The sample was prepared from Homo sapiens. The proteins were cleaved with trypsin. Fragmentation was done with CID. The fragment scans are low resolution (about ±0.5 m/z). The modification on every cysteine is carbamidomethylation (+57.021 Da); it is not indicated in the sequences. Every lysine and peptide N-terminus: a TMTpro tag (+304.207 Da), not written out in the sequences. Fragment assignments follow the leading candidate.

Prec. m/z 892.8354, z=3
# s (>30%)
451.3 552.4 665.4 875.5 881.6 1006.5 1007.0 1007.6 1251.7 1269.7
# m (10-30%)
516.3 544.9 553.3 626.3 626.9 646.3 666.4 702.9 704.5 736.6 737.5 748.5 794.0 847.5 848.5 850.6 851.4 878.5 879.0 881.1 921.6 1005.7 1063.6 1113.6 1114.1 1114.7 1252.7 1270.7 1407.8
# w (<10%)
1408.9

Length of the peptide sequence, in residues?
Its length is 19 residues.

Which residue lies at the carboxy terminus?
K = lysine.

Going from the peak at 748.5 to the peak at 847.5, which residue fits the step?
Taking the difference yields 99.0, in agreement with valine (V), residue mass 99.1.

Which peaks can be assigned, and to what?
451.3 is y1 | 552.4 is y2 | 553.3 is y2 isotope | 626.3 is b9-18^2 | 665.4 is y3 | 666.4 is y3 isotope | 704.5 is y10^2 | 736.6 is y4 | 748.5 is b4 | 847.5 is b5 | 850.6 is y5 | 851.4 is y5 isotope | 878.5 is b13^2 | 921.6 is y6 | 1005.7 is b7 | 1007.0 is b16^2 | 1113.6 is b18^2 | 1269.7 is b9 | 1270.7 is b9 isotope | 1407.8 is y10 | 1408.9 is y10 isotope

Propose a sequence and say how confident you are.
- QMLAVSATYPEFLANALTK - very high, 99%